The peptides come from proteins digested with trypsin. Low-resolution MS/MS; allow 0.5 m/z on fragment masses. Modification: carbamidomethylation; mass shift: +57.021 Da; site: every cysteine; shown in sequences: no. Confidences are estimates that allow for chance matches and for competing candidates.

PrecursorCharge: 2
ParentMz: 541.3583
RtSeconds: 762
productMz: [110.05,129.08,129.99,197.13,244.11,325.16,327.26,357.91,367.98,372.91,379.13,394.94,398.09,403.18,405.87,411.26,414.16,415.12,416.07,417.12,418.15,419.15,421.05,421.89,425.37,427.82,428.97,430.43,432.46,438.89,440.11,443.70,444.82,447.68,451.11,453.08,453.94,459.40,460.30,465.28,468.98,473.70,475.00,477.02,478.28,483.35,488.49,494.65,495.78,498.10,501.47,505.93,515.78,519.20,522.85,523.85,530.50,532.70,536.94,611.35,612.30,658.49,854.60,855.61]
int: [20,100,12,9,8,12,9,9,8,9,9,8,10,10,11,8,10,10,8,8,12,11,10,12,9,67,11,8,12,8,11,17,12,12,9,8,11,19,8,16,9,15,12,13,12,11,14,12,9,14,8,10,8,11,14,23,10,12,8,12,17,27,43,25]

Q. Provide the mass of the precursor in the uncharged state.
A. 1080.702 Da = 2 × (m/z − 1.00728).

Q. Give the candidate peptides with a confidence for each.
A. VKPVKASKPK 0.99

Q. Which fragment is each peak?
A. {"y1-H2O": 129.08, "y2": 244.11, "b3": 325.16, "y8^2": 427.82, "y4": 459.40, "y5": 530.50, "parent-H2O^2": 532.70, "y6": 658.49, "y8": 854.60, "y8 M+1": 855.61}

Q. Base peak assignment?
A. The signal at m/z 129.08 is annotated y1-H2O: the last residue (K), charge 1+ after loss of water.

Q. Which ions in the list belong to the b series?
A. b3.

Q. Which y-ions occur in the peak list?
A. y2, y4, y5, y6 and y8.

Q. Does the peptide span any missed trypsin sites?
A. Missed cleavage count: 1; located after K5.